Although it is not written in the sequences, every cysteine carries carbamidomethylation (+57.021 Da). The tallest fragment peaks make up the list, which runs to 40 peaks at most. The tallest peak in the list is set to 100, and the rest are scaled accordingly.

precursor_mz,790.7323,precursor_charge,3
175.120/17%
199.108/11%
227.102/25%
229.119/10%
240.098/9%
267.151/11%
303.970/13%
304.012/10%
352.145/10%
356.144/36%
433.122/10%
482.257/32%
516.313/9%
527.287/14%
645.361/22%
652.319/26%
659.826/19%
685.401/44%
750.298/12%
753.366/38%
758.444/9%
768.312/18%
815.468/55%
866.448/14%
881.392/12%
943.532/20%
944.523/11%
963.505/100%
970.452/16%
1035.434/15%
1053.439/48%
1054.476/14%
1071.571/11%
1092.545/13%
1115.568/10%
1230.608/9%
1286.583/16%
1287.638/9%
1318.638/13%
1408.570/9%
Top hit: LDVAQQEADLSEQQGLEDLLR
Match confidence: 99%
Chemical formula: C99H164N28O39; Explained intensity: 24%; Precursor neutral mass: 2369.175 Da; Cleavage: one end was not made by the enzyme
Marked peaks:
* 815.47 = y(7)
* 645.36 = y(5)
* 943.53 = y(8)
* 175.12 = y(1)
* 970.45 = b(9)
* 527.29 = b(5)
* 1071.57 = y(9)
* 229.12 = b(2)
* 516.31 = y(4)
* 758.44 = y(6)
* 1287.64 = y(11)

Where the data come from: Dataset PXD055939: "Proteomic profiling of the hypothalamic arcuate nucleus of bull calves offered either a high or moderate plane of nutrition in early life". The biological source of the sample is Bos taurus. Conditions of this sample: material: hypothalamic arcuate nucleus. Peptides were generated by digestion with trypsin. Mass spectrometer: Q Exactive HF. Fragmentation method: HCD.